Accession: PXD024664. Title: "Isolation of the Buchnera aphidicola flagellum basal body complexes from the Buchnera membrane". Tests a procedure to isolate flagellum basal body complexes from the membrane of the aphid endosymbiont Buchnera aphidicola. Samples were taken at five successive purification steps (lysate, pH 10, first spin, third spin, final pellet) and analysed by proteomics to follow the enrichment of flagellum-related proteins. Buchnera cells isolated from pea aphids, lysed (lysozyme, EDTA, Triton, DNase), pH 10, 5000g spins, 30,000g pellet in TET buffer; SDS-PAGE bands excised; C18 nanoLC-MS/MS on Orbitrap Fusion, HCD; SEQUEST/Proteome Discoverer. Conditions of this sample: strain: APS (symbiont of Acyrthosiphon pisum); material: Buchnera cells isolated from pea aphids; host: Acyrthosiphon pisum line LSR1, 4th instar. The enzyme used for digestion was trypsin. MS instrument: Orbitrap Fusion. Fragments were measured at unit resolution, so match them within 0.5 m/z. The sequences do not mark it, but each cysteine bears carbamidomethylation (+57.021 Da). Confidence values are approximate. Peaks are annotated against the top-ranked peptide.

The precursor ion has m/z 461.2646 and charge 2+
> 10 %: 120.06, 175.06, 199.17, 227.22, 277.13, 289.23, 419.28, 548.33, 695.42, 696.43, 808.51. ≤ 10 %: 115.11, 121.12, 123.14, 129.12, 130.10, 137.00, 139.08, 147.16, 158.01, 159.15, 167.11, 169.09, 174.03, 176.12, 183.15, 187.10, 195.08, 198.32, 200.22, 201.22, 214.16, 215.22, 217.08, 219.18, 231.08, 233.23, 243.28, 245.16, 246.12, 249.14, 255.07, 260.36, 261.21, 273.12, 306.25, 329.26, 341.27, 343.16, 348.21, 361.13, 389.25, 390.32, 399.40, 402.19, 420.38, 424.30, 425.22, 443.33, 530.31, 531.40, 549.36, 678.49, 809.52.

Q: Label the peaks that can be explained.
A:
175.06 y1
306.25 y2
419.28 y3
548.33 y4
695.42 y5
808.51 y6
227.22 b2
289.23 y2-NH3
402.19 y3-NH3
530.31 y4-H2O
199.17 a2
120.06 F immonium
420.38 y3 M+1
549.36 y4 M+1
696.43 y5 M+1
809.52 y6 M+1

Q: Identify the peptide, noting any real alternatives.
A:
- LLFEIMR (confident)

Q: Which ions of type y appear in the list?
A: y1, y2, y3, y4, y5 and y6.

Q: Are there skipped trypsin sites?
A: None present.

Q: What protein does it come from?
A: Glucose-6-phosphate 1-dehydrogenase (zwf, P57405), residues 423 to 429.

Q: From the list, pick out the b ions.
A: b2.